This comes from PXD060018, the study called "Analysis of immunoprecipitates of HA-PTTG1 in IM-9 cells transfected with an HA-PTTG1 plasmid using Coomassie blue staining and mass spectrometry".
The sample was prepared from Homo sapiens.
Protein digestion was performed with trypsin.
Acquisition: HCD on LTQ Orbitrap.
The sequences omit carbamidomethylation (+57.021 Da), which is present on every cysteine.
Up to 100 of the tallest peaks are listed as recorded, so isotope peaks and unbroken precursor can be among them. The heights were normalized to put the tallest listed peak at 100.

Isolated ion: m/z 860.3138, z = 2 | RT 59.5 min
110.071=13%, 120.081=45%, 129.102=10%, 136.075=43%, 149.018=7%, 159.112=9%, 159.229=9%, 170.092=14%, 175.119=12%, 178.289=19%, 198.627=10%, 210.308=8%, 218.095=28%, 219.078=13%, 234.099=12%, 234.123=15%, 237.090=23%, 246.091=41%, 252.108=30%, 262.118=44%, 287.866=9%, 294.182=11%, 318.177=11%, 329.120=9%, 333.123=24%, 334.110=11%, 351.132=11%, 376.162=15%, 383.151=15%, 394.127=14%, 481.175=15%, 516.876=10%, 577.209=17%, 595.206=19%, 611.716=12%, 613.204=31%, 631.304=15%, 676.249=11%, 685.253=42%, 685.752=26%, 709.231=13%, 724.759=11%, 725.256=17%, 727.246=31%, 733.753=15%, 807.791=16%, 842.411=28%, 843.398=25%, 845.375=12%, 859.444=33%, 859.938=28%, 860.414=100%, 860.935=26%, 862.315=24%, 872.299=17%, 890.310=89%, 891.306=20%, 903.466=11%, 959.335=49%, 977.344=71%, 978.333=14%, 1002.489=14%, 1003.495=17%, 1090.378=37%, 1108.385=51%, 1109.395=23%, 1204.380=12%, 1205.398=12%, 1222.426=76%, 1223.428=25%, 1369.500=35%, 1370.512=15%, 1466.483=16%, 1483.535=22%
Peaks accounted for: 237.090 = y2 | 351.132 = y3 | 252.108 = b3 | 383.151 = b4 | 613.204 = b6 | 727.246 = b8 | 890.310 = b9 | 977.344 = b10 | 1108.385 = b11 | 1222.426 = b12 | 611.716 = b12^2+ | 1369.500 = b13 | 685.253 = b13^2+ | 1483.535 = b14 | 807.791 = b15^2+ | 219.078 = y2-H2O | 333.123 = y3-H2O | 334.110 = y3-NH3 | 481.175 = y4-NH3 | 234.099 = b3-H2O | 709.231 = b8-H2O | 872.299 = b9-H2O | 959.335 = b10-H2O | 1090.378 = b11-H2O | 676.249 = b13-H2O^2+ | 733.753 = b14-NH3^2+ | 862.315 = a9 | 218.095 = MN-CO internal | 234.123 = NF-CO internal | 246.091 = MN internal | 262.118 = NF internal | 376.162 = NFN internal | 110.071 = Imm-H | 120.081 = Imm-F | 136.075 = Imm-Y | 685.752 = b13^2+ iso1 | 891.306 = b9 iso1 | 1109.395 = b11 iso1 | 1223.428 = b12 iso1 | 1370.512 = b13 iso1
Best candidate: GGHMDDGGYSMNFNMS [99%]
Formula: C69H98N20O26S3 | Calculated monoisotopic mass: 1718.6123 Da | Mass error: +0.4 ppm | Share of listed intensity explained: 66% | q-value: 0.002 | Observed mass: 1718.613 Da | Peptide ends: one end was not made by the enzyme